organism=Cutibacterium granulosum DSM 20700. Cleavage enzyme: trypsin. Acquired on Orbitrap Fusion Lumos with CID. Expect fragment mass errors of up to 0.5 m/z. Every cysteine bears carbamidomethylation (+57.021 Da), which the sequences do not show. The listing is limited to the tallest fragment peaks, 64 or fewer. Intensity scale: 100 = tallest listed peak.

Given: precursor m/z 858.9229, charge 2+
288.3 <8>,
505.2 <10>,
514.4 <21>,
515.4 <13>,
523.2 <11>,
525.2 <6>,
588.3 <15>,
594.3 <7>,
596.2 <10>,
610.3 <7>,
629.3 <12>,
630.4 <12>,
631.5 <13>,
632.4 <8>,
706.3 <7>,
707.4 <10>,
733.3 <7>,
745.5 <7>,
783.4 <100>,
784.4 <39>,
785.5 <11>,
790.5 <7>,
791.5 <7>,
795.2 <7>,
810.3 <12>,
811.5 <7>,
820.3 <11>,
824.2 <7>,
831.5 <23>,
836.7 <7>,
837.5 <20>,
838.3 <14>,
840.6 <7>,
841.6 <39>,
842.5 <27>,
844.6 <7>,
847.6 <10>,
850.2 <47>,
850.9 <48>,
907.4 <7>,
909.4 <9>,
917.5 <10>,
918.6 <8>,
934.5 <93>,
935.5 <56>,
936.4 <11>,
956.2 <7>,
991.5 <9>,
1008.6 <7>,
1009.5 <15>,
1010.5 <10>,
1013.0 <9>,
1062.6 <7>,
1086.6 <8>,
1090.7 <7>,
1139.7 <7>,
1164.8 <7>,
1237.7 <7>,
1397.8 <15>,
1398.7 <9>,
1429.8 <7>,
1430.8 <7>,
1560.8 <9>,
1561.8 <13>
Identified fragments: 783.4 -> y(7) | 1086.6 -> y(10) +TSD | 594.3 -> y(11)^2+ +T | 1397.8 -> y(13) +PL | 1560.8 -> y(14) +Y | 631.5 -> b(5) | 934.5 -> b(8) +TSD | 991.5 -> b(9) +G | 1090.7 -> b(10) +V | 1237.7 -> b(11) +F | 610.3 -> y(5)-NH3 | 917.5 -> b(8)-NH3 | 791.5 -> a(7) | 1062.6 -> a(10) | 850.2 -> parent-H2O^2+ | 784.4 -> y(7) 13C | 935.5 -> b(8) 13C | 1398.7 -> y(13) 13C
Interpretation: RYPLTTSDGVFSMSR, probability 99%
PTMs: none; Monoisotopic mass: 1715.8301 Da; Cleavages seen: 8 of 14; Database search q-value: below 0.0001; Protein: Methyltransferase small domain-containing protein (H641_09678, U1F7S0); Protein's organism: Cutibacterium granulosum; Order not shown by the fragments: P3-L4, T6-D8, S12-R15